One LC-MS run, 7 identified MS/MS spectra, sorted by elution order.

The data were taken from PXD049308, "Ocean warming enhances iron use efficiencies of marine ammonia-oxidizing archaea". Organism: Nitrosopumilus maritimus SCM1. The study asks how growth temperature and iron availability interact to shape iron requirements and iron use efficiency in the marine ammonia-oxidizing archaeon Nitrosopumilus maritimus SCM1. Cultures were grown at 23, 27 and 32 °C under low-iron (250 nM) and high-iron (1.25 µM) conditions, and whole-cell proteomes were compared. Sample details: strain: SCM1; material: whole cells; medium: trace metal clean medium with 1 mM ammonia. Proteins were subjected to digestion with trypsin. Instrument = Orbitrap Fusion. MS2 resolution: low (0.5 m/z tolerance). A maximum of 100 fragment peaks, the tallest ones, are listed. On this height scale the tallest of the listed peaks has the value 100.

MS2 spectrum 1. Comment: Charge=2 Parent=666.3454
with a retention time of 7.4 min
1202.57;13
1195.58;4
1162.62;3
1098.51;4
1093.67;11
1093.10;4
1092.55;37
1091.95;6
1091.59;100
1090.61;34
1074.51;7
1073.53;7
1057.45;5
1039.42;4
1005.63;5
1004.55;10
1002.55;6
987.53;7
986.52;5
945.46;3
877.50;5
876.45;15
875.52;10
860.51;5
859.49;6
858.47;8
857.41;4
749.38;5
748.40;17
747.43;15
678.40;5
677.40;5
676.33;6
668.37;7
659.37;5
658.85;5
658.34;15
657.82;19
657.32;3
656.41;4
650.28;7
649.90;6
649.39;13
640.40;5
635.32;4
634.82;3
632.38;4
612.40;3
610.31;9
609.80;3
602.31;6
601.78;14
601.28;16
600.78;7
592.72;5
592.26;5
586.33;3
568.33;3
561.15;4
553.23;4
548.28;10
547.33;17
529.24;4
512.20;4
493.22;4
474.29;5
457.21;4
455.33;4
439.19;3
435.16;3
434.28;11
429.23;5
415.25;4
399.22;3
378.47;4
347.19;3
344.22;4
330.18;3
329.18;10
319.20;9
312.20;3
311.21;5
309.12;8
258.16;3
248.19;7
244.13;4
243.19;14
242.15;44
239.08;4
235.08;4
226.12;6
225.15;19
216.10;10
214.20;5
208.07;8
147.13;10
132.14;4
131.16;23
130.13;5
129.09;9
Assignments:
mz,ion
242.15,b2
1090.61,y10
225.15,b2-NH3
547.33,y5
747.43,y7
434.28,y4
875.52,y8
329.18,b3
147.13,y1
319.20,y3
129.09,y1-H2O
858.47,y8-NH3
1073.53,y10-NH3
248.19,y2
676.33,y6
214.20,a2
986.52,y9-NH3
311.21,b3-H2O
457.21,b4
857.41,y8-H2O
656.41,b6
435.16,y4 isotope
439.19,b4-H2O
568.33,b5-NH3
Call: IQSQQAELDATK
Confidence: confident, 99%

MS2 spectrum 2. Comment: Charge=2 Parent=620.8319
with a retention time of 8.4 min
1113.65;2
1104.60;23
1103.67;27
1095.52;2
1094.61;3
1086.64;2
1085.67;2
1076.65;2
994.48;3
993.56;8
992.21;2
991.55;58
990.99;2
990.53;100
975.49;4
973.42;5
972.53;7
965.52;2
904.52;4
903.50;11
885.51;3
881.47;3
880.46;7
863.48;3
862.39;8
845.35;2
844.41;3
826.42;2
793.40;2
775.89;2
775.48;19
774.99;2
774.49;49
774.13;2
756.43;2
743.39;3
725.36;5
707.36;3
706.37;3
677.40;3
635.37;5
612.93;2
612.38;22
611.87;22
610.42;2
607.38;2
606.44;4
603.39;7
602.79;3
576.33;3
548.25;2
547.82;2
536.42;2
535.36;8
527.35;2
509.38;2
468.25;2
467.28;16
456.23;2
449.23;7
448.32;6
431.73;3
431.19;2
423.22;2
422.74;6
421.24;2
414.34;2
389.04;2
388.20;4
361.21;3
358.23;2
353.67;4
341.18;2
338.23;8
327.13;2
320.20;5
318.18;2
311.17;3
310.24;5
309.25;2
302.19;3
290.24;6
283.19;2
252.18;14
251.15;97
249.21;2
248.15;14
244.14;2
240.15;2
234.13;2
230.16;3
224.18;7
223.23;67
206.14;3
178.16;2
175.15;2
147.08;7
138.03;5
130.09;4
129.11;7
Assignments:
mz,ion
990.53,y10
251.15,b2
223.23,a2
774.49,y8
1103.67,y11
1104.60,y11 isotope
611.87,p-H2O++
467.28,b4
248.15,y2
903.50,y9
993.56,b10
862.39,b9-H2O
338.23,b3
535.36,y5
880.46,b9
129.11,y1-H2O
972.53,y10-H2O
147.08,y1
449.23,b4-H2O
448.32,y4
973.42,y10-H2O isotope
310.24,a3
320.20,b3-H2O
635.37,b6
975.49,b10-H2O
904.52,y9 isotope
606.44,y6
1094.61,b11
885.51,y9-H2O
230.16,y2-H2O
881.47,b9 isotope
361.21,y3
994.48,b10 isotope
706.37,b7
863.48,b9-H2O isotope
677.40,y7
965.52,a10
468.25,b4 isotope
1076.65,b11-H2O
1095.52,b11 isotope
793.40,b8
Call: HLSEPAASSLTK
Confidence: confident, 99%

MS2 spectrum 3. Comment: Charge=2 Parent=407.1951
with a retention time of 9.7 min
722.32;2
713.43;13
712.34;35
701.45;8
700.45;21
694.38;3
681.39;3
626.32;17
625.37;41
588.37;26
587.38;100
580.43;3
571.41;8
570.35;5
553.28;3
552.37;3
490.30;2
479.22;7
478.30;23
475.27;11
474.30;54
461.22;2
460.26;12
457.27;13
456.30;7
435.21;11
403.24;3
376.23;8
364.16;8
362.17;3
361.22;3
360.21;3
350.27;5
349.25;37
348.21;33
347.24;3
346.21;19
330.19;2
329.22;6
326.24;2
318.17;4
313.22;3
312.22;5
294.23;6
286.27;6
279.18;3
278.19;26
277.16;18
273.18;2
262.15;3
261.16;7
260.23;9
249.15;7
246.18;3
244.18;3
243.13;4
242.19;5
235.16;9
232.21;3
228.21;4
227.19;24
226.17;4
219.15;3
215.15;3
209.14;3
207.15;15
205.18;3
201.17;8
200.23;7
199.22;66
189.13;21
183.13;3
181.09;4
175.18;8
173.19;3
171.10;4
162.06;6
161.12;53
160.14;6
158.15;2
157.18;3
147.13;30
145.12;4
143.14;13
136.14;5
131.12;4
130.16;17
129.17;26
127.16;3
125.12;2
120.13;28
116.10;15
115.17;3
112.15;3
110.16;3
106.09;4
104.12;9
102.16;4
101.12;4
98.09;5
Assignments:
mz,ion
161.12,a2
625.37,y5
349.25,y3
712.34,y6
147.13,y1
120.13,Imm-F
278.19,y2
129.17,y1-H2O
478.30,y4
189.13,b2
626.32,y5 isotope
713.43,y6 isotope
460.26,y4-H2O
260.23,y2-H2O
104.12,Imm-M
479.22,y4 isotope
350.27,y3 isotope
171.10,b2-H2O
318.17,b3-H2O
694.38,y6-H2O
Call: TSFEAMK
Confidence: confident, 99%

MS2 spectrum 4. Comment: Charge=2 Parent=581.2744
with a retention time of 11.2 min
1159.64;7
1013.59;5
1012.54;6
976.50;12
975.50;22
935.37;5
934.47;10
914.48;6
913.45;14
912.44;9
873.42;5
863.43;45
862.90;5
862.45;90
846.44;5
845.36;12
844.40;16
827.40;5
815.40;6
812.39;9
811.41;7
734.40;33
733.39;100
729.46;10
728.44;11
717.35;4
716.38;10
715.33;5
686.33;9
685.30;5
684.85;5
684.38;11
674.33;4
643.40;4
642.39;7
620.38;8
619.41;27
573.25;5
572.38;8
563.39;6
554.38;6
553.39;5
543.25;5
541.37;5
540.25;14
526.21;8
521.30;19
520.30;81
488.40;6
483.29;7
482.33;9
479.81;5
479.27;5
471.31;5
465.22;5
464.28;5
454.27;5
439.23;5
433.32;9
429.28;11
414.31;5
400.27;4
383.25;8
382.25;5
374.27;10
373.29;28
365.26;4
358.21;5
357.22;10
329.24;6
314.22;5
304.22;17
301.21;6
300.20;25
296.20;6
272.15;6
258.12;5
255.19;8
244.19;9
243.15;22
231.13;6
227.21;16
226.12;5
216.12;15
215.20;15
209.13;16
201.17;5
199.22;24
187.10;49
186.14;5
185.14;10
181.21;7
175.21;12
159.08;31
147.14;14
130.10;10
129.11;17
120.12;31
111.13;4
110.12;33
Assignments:
mz,ion
733.39,y6
862.45,y7
520.30,y4
187.10,b2
734.40,y6 isotope
159.08,a2
619.41,y5
300.20,b3
975.50,y8
521.30,y4 isotope
304.22,y2
844.40,y7-H2O
976.50,y8 isotope
175.21,y1
429.28,b4
716.38,y6-NH3
433.32,y3
620.38,y5 isotope
572.38,p-H2O++
526.21,b5-NH3
642.39,b6
272.15,a3
488.40,y8++
715.33,y6-H2O
543.25,b5
717.35,y6-NH3 isotope
Call: DALENVSEER
Confidence: confident, 99%

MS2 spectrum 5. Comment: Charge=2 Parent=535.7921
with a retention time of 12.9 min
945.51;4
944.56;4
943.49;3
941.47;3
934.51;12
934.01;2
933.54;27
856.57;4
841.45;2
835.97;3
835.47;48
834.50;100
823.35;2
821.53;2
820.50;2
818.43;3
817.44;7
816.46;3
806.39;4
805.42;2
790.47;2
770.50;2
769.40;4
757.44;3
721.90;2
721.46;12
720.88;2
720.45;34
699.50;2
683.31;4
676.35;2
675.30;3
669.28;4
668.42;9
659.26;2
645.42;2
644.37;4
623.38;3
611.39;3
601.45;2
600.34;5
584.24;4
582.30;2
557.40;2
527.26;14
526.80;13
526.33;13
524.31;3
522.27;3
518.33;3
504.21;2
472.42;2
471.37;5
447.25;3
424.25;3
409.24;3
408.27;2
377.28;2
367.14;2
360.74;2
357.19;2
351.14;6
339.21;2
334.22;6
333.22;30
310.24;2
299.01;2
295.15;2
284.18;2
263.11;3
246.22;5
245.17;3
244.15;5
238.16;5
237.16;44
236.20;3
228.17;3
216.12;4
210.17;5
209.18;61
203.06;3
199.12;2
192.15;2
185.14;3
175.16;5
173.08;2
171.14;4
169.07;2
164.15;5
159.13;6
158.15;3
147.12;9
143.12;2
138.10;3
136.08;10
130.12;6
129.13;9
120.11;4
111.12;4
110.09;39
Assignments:
mz,ion
834.50,y7
209.18,a2
835.47,y7 isotope
237.16,b2
720.45,y6
333.22,b3-H2O
933.54,y8
526.80,p-H2O++
817.44,y7-NH3
351.14,b3
244.15,y2-H2O
175.16,y1
644.37,b6-H2O
120.11,Imm-F
818.43,y7-NH3 isotope
623.38,y5
158.15,y1-NH3
816.46,y7-H2O
409.24,y3
522.27,y4
Call: HVNPTIFSR
Confidence: confident, 99%

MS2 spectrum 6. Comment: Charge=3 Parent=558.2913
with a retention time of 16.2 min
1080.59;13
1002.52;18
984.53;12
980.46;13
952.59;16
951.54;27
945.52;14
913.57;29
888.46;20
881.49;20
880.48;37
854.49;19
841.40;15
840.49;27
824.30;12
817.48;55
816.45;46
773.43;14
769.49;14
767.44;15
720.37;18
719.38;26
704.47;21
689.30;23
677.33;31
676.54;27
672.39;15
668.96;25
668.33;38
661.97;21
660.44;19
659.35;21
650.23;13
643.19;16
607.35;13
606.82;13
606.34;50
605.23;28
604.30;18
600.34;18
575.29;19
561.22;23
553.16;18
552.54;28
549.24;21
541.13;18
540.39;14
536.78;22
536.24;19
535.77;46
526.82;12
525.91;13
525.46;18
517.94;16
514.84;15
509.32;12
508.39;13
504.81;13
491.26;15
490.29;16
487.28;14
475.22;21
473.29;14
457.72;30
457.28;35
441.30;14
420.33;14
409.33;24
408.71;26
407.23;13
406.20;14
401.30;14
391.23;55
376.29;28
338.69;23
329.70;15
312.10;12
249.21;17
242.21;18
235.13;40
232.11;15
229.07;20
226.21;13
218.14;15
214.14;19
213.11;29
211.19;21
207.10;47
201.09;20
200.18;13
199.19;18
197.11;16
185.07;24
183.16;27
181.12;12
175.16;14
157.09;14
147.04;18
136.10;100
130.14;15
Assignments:
mz,ion
136.10,Imm-Y
606.34,y5
816.45,y7
677.33,b6-NH3
552.54,p-H2O+++
376.29,y3
408.71,y7++
719.38,y6
541.13,y9++
147.04,y1
242.21,b2
490.29,y8++
1080.59,y9
Call: QLITHTYPIDDTQK
Confidence: confident, 99%

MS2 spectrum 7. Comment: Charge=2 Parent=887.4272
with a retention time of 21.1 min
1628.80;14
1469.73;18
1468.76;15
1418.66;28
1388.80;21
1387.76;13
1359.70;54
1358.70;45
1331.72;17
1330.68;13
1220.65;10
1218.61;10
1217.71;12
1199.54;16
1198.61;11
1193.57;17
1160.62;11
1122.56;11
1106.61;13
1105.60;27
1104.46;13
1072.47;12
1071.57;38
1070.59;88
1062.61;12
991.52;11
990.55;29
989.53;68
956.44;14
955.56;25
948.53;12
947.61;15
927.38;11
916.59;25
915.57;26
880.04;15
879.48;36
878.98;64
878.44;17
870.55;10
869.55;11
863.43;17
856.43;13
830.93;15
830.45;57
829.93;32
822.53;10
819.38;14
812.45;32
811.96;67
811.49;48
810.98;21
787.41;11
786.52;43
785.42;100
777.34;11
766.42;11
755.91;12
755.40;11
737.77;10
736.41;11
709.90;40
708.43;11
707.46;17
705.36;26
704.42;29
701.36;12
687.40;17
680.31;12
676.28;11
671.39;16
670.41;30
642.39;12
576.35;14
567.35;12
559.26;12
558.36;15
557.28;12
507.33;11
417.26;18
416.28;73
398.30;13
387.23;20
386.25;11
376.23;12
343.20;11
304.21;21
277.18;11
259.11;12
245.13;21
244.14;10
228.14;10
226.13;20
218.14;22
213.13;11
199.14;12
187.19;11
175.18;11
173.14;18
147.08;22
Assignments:
mz,ion
785.42,b7
1070.59,b10
416.28,y4
989.53,y9
1358.70,b12
786.52,b7 isotope
1071.57,b10 isotope
829.93,y15++
670.41,b6
704.42,y6
990.55,y9 isotope
955.56,b9
218.14,y2
147.08,y1
387.23,b3
417.26,y4 isotope
687.40,y6-NH3
878.44,p-H2O++
671.39,b6 isotope
558.36,y5-H2O
819.38,y7
576.35,y5
956.44,b9 isotope
1330.68,y12
1387.76,y13
398.30,y4-H2O
1104.46,y10
1217.71,y11
557.28,b5
642.39,a6
1198.61,b11
244.14,a2
1218.61,y11 isotope
Call: DRDGIIDGLDQC[Carbamidomethyl]PTAK
Confidence: confident, 99%